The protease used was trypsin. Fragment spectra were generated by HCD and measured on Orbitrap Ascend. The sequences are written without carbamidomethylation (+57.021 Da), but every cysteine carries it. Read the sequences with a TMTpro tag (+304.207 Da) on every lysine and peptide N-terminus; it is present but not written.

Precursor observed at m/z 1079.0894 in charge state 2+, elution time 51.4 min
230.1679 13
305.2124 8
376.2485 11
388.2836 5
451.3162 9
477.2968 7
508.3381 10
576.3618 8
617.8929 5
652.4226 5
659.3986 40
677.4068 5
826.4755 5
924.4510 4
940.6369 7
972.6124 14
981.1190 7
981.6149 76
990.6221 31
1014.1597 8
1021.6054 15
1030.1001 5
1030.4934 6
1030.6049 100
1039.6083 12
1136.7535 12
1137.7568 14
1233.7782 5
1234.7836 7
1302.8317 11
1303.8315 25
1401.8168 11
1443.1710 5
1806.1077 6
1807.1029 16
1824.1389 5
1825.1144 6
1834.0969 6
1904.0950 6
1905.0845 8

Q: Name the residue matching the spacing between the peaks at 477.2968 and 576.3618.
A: The residue matching the gap of 99.0650 is valine (V), residue mass 99.0684.

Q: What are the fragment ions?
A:
y1 +K: 451.3162
y2 +G: 508.3381
y3 +K: 940.6369
y5 +PV: 1136.7535
b1 +A: 376.2485
b2 +T: 477.2968
b3 +V: 576.3618
y7-H3PO4: 1302.8317
b4-H3PO4: 659.3986
precursor-H3PO4^2+: 1030.1001
tag ion: 305.2124
y5 13C: 1137.7568

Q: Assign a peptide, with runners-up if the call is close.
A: ATVT[+79.9663]PS[+79.9663]PVKGK (0.99)

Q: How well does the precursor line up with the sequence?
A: The calculated m/z equals 1079.0987; accordingly, the error equals -8.6 ppm.

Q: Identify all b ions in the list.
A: b1, b2 and b3.

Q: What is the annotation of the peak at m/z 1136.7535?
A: The ion y5 accounts for m/z 1136.7535: the last 5 residues (PVKGK), charge 1+.

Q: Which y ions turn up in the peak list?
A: y1, y2, y3 and y5.